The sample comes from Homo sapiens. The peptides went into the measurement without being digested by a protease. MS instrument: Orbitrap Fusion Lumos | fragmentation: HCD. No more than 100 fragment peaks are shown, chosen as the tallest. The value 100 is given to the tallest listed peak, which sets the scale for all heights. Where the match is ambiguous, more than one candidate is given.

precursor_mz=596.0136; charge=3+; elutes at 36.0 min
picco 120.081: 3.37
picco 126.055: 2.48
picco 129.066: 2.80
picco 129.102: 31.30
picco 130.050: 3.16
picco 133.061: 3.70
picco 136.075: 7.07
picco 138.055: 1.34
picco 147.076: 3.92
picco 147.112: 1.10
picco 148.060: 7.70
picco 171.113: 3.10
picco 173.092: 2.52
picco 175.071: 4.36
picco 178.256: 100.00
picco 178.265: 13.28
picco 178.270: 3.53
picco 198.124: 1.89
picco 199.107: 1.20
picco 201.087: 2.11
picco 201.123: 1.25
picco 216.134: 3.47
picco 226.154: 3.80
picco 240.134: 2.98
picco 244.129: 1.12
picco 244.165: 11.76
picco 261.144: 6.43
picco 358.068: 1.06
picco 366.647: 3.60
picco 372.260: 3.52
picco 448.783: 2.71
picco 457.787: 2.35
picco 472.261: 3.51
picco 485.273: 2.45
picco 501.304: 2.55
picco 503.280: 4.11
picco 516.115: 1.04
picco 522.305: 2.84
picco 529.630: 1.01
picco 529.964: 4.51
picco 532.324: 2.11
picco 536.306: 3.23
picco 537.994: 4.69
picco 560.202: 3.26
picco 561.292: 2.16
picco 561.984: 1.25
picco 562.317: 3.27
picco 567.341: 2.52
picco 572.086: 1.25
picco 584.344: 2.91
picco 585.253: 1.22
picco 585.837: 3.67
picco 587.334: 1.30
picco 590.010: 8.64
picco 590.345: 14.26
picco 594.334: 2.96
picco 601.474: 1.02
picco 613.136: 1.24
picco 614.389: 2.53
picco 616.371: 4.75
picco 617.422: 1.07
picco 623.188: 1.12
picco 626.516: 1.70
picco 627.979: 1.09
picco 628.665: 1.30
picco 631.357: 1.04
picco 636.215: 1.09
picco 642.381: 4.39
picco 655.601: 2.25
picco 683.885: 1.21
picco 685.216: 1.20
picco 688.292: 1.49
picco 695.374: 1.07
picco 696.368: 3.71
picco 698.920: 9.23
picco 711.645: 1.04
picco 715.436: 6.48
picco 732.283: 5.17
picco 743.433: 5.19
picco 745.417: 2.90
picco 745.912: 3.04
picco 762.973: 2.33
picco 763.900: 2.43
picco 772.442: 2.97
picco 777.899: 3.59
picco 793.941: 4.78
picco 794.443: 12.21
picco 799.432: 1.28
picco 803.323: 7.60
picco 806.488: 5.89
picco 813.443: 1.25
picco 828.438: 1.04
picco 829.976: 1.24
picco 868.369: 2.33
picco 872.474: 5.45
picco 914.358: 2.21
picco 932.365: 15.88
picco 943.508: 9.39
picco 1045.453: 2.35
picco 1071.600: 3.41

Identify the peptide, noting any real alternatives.
SSSKLLVKAEELEKPK (confidence 99%)

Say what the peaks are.
129.102 -> y1-H2O | 590.345 -> p-NH3^3 | 244.165 -> y2 | 943.508 -> y8 | 698.920 -> y12^2 | 590.010 -> p-H2O^3 | 715.436 -> b7 | 806.488 -> y14^2 | 872.474 -> y7 | 743.433 -> y6 | 616.371 -> b6 | 537.994 -> y14^3 | 642.381 -> y11^2 | 175.071 -> b2 | 503.280 -> b5 | 147.076 -> a2 | 226.154 -> y2-H2O | 585.837 -> y10^2 | 372.260 -> y3 | 472.261 -> y8^2 | 1071.600 -> y9 | 536.306 -> y9^2 | 522.305 -> b10^2 | 448.783 -> b9-H2O^2 | 501.304 -> y4 | 614.389 -> y5 | 485.273 -> b5-H2O | 457.787 -> b9^2 | 762.973 -> y13^2 | 147.112 -> y1